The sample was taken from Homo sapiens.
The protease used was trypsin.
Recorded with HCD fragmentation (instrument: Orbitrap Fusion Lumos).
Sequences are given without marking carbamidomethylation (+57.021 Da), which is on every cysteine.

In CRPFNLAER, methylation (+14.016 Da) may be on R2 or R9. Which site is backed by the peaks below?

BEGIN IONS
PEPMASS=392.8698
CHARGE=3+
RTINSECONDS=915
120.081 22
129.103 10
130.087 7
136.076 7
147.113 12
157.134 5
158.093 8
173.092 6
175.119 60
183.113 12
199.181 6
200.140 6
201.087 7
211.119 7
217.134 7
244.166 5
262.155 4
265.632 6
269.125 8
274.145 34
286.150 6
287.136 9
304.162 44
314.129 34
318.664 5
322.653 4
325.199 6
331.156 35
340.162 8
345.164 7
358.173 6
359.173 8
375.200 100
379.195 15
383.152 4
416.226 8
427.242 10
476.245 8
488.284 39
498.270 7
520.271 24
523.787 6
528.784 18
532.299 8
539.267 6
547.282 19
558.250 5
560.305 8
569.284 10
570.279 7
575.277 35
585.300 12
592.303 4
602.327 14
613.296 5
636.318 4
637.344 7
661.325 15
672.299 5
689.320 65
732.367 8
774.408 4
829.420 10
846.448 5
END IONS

Take y1 at 175.119, y3 at 375.200 and b5 at 689.320: this evidence fits R2 and not R9. CR(me)PFNLAER, modified at R2.

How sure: 0.90
Fragment matches:
375.200: y3
689.320: b5
175.119: y1
304.162: y2
488.284: y4
331.156: b2
575.277: b4
314.129: b2-NH3
120.081: imm F
547.282: a4
661.325: a5
602.327: y5
585.300: y5-NH3
829.420: y7-NH3
287.136: y2-NH3
158.093: y1-NH3
359.173: internal PFN
732.367: y6-NH3
345.164: b5++
201.087: internal AE
358.173: y3-NH3
286.150: y2-H2O
173.092: internal AE-CO
672.299: b5-NH3
558.250: b4-NH3
846.448: y7